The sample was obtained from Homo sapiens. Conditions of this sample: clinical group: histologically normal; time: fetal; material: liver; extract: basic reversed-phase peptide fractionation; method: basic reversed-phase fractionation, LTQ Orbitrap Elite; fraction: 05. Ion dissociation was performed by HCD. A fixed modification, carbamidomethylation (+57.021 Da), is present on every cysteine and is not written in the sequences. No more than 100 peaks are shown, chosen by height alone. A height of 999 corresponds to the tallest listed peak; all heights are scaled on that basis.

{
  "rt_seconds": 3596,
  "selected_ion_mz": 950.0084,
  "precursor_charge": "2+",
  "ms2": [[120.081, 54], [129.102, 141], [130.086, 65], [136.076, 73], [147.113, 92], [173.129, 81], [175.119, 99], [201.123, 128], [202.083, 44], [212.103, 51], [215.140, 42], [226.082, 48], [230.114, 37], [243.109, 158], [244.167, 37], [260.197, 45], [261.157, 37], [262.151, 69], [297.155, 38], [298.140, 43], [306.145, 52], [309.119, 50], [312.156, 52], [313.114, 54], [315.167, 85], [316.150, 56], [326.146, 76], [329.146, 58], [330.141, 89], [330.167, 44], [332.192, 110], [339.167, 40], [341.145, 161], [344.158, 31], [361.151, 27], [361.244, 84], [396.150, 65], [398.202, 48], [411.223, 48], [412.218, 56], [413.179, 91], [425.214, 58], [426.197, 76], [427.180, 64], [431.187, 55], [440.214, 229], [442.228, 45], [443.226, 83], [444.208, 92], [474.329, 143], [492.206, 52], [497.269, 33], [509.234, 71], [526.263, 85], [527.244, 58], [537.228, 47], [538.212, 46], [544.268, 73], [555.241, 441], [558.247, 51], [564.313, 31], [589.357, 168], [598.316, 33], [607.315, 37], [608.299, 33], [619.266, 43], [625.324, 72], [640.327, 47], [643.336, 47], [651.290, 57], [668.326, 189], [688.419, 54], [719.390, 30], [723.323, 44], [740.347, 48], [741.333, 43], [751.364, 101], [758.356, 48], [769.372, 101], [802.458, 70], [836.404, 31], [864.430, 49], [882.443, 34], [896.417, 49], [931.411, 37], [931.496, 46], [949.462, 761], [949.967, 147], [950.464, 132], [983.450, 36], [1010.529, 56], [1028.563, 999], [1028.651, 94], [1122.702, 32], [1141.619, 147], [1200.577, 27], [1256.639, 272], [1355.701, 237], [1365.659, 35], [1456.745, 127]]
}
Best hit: LSNQTVDIPENVDITLK (prob. 0.99)
Modifications: none
Molecular formula: C82H139N21O30
Calculated mass: 1897.9997 Da
Matched intensity: 50%
Backbone bonds with an ion: 15 of 16
Source protein: Large ribosomal subunit protein uL6 (RPL9, P32969)
Residues: 5-21
Measured neutral mass: 1898.002 Da
Residues whose order the peaks leave open: L1-S2
Interpreted peaks:
y1-H2O 129.102
y1-NH3 130.086
y1 147.113
a2 173.129
b2 201.123
y2 260.197
b3-H2O 297.155
b3-NH3 298.140
internal DIT-H2O 312.156
b3 315.167
internal TVD 316.150
internal NQT-H2O 326.146
internal NVD 329.146
internal SNQ 330.141
internal DIT 330.167
internal PEN 341.145
internal NQT 344.158
y3 361.244
b4-H2O 425.214
b4-NH3 426.197
internal SNQT 431.187
internal PENV 440.214
internal NVDI 442.228
b4 443.226
internal QTVD 444.208
y4 474.329
b5-H2O 526.263
b5-NH3 527.244
b5 544.268
internal PENVD 555.241
y5 589.357
b6-H2O 625.324
b6 643.336
internal PENVDI 668.326
y6 688.419
b7-H2O 740.347
b7-NH3 741.333
b7 758.356
y7 802.458
y8 931.496
y9 1028.563